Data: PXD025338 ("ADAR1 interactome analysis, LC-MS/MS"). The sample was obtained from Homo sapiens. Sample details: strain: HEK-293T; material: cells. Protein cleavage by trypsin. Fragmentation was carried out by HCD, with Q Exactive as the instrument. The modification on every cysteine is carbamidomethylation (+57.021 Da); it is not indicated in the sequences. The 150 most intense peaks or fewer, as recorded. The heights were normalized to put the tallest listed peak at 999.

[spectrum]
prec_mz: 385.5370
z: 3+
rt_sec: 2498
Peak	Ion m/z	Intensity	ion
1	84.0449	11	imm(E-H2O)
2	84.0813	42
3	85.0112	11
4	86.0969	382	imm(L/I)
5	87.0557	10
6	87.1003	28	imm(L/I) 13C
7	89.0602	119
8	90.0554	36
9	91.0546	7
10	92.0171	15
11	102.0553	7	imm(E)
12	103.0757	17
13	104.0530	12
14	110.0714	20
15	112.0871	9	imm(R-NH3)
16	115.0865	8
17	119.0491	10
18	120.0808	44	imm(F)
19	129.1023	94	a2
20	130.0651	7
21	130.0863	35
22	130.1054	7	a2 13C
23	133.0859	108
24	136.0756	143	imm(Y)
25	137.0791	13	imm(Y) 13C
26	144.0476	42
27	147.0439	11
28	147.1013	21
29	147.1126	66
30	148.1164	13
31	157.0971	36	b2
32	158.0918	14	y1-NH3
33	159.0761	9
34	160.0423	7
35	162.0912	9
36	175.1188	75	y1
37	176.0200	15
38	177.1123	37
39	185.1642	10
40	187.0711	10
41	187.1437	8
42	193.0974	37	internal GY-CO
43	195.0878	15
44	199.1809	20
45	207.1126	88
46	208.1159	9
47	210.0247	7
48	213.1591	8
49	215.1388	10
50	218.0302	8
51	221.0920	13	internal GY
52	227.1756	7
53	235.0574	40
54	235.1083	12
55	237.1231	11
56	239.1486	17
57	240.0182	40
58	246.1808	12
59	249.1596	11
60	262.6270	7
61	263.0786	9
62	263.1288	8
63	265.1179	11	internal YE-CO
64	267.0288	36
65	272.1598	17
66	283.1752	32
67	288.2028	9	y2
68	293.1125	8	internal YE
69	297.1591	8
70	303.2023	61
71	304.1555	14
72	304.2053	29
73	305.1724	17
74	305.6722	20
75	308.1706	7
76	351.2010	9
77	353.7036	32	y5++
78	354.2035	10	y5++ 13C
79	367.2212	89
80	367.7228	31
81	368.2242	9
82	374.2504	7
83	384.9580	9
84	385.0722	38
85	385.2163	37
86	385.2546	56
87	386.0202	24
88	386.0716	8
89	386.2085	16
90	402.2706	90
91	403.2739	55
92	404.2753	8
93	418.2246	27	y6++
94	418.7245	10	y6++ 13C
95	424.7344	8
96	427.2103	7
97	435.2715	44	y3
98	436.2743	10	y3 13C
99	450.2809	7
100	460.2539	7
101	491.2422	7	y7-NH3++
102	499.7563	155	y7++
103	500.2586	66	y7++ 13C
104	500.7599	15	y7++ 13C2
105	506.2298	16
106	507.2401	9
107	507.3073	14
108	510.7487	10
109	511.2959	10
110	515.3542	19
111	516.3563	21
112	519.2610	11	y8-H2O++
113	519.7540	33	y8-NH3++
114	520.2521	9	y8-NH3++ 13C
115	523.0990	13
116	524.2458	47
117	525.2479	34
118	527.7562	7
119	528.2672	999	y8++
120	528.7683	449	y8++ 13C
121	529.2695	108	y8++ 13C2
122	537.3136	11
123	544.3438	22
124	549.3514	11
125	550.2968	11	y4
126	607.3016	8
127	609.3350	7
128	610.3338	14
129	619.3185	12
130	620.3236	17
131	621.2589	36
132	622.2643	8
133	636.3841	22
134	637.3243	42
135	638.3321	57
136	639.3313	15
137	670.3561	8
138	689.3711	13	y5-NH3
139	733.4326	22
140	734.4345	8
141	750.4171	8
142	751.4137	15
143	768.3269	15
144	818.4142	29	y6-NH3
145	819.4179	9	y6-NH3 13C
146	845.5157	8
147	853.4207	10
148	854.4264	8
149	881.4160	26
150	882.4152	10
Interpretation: VGYERDFLR
Est. probability: 0.99
Chemical formula: C52H79N15O15
Monoisotopic mass: 1153.5880 Da
Error: +1.0 ppm
Organism: Homo sapiens
Apparently also in the isolation window: LGHTDILVGVK, charge 3, m/z 384.56; its peaks: 147.1126 (y1) | 246.1808 (y2) | 303.2023 (y3) | 308.1706 (b3) | 402.2706 (y4) | 515.3542 (y5) | 524.2458 (b5) | 750.4171 (b7)